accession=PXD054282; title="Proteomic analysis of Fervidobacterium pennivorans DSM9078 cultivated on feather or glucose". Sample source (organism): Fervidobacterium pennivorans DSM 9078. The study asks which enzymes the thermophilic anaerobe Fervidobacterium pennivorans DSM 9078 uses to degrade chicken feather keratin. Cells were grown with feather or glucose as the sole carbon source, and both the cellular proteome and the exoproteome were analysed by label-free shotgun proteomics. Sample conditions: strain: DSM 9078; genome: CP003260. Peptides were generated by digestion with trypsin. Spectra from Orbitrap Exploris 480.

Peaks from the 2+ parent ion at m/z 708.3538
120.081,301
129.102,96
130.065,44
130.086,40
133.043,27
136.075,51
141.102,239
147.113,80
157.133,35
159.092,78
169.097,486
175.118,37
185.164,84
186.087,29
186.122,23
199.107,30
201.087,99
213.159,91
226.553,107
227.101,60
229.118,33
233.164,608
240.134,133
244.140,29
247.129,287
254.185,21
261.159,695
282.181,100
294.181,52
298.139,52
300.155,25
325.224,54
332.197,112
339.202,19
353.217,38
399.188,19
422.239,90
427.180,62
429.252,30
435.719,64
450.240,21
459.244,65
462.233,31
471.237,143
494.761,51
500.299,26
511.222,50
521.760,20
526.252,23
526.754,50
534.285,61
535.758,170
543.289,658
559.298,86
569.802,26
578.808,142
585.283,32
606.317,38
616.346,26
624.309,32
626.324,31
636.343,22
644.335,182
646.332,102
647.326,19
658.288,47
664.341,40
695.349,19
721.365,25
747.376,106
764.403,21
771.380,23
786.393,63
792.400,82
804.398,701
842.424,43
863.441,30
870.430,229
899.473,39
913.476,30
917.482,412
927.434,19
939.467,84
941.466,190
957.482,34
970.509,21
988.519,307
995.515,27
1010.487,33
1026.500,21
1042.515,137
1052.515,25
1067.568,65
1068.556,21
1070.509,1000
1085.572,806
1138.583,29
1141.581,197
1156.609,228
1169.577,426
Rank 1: SRLGETPEAEVLD, 99%
Modified residues: none
Elemental formula: C59H98N16O24
Precursor mass error: -0.7 ppm
Matched intensity: 33%
Backbone bonds with an ion: 7 of 12
Protein match: Small ribosomal subunit protein uS17 (rpsQ, H9UD88)
Protein's organism: Fervidobacterium pennivorans
Measured neutral mass: 1414.693 Da
Order taken from the database: S1-R2, L3-E5, P7-E8, L12-D13
Peak identities: y2-H2O (229.118); b2 (244.140); y2 (247.129); internal-PEA (298.139); internal-LGE (300.155); internal-TPEA (399.188); internal-PEAE (427.180); b8++ (435.719); b9-H2O++ (462.233); b9++ (471.237); internal-PEAEV (526.252); b10-H2O++ (526.754); b10++ (535.758); b5 (543.289); b6-H2O (626.324); b6 (644.335); b8 (870.430); a9 (913.476); b9 (941.466); a10 (1042.515); b10 (1070.509); a11 (1141.581); b11 (1169.577)